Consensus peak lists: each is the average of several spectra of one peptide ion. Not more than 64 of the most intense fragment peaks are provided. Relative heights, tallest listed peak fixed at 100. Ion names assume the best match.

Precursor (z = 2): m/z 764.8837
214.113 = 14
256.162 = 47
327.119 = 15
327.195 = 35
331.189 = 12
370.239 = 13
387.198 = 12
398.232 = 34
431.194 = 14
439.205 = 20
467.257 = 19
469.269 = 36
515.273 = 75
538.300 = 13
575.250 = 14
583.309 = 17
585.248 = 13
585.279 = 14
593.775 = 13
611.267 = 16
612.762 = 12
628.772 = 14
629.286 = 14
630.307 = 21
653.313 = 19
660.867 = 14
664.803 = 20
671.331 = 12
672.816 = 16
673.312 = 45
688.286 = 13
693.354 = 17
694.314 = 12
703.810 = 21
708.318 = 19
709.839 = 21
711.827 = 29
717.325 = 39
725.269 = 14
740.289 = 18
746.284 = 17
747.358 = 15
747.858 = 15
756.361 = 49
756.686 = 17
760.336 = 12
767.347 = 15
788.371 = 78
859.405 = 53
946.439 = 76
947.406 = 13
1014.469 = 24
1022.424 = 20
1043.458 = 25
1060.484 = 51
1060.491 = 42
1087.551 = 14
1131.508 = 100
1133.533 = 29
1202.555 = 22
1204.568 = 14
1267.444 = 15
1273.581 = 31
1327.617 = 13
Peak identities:
| m/z | ion |
|---|---|
| 214.113 | internal AAA |
| 256.162 | b3 |
| 327.195 | b4 |
| 331.189 | y3 |
| 370.239 | a5 |
| 398.232 | b5 |
| 469.269 | b6 |
| 515.273 | y5 |
| 583.309 | b7 |
| 628.772 | y14-NH3^2+ |
| 630.307 | y6 |
| 653.313 | b8-NH3 |
| 672.816 | y15^2+ |
| 708.318 | y16^2+ |
| 717.325 | y7 |
| 756.361 | parent-NH3^2+ |
| 788.371 | y8 |
| 859.405 | y9 |
| 946.439 | y10 |
| 1014.469 | b12 |
| 1043.458 | y11-NH3 |
| 1060.491 | y11 |
| 1131.508 | y12 |
| 1202.555 | y13 |
| 1273.581 | y14 |
| 1327.617 | y15-NH3 |
Suggested sequence: IAAAAANSAASDPSPSK 99%
Modifications: none; Theoretical neutral mass: 1527.7529 Da; Bond coverage: 13 of 16

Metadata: The sample was obtained from Zea mays. Fragmentation technique: CID.